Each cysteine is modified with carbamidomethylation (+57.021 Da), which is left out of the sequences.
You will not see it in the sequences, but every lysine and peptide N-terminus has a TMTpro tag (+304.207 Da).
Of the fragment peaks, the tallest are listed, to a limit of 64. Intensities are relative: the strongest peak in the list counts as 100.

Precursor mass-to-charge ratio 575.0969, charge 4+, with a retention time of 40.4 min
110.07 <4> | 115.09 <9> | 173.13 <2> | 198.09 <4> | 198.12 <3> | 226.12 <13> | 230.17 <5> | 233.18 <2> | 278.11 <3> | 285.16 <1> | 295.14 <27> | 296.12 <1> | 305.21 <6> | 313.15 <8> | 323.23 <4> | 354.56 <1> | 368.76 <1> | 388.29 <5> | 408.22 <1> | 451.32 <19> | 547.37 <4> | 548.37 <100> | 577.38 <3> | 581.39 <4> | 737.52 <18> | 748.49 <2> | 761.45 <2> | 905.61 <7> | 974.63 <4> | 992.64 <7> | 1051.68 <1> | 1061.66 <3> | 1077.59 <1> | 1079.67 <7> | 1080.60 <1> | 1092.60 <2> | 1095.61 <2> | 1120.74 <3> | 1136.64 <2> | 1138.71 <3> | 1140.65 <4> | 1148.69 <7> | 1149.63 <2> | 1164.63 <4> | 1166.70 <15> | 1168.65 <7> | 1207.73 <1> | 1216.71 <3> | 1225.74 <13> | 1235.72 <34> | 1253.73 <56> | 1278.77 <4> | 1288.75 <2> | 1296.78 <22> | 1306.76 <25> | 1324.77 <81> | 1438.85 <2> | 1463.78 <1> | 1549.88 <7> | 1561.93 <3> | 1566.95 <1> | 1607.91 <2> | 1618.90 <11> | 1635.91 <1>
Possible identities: {"KPASSSSAPQSIPK": "confident, 99%"}
Precursor error: +0.5 ppm
Backbone bonds with an ion: 10 of 13
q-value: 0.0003
Stretches of unproven order: P2-A3, P9-Q10, S11-I12
Fragment ions:
110.07 <4> ? | 115.09 <9> ? | 173.13 <2> ? | 198.09 <4> ? | 198.12 <3> int. PQ-28 | 226.12 <13> int. PQ | 230.17 <5> ? | 233.18 <2> ? | 278.11 <3> ? | 285.16 <1> ? | 295.14 <27> int. PQS-18 | 296.12 <1> ? | 305.21 <6> tag ion | 313.15 <8> int. PQS | 323.23 <4> ? | 354.56 <1> ? | 368.76 <1> ? | 388.29 <5> ? | 408.22 <1> ? | 451.32 <19> y1 | 547.37 <4> ? | 548.37 <100> y2 | 577.38 <3> ? | 581.39 <4> ? | 737.52 <18> b1 | 748.49 <2> y4 | 761.45 <2> ? | 905.61 <7> b3 | 974.63 <4> b4-18 | 992.64 <7> b4 | 1051.68 <1> a5 | 1061.66 <3> b5-18 | 1077.59 <1> ? | 1079.67 <7> b5 | 1080.60 <1> ? | 1092.60 <2> ? | 1095.61 <2> ? | 1120.74 <3> ? | 1136.64 <2> ? | 1138.71 <3> a6 | 1140.65 <4> ? | 1148.69 <7> b6-18 | 1149.63 <2> ? | 1164.63 <4> ? | 1166.70 <15> b6 | 1168.65 <7> ? | 1207.73 <1> ? | 1216.71 <3> ? | 1225.74 <13> a7 | 1235.72 <34> b7-18 | 1253.73 <56> b7 | 1278.77 <4> ? | 1288.75 <2> ? | 1296.78 <22> a8 | 1306.76 <25> b8-18 | 1324.77 <81> b8 | 1438.85 <2> ? | 1463.78 <1> ? | 1549.88 <7> b10 | 1561.93 <3> ? | 1566.95 <1> ? | 1607.91 <2> ? | 1618.90 <11> b11-18 | 1635.91 <1> ?

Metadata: Taxonomy: Rattus norvegicus. Experimental condition: material: hippocampus; time: young adult (8 weeks old at start); tmt mix: ethanol gavage and water gavage rats; fraction: 15. For digestion, trypsin was used. Instrument of acquisition: Q Exactive HF.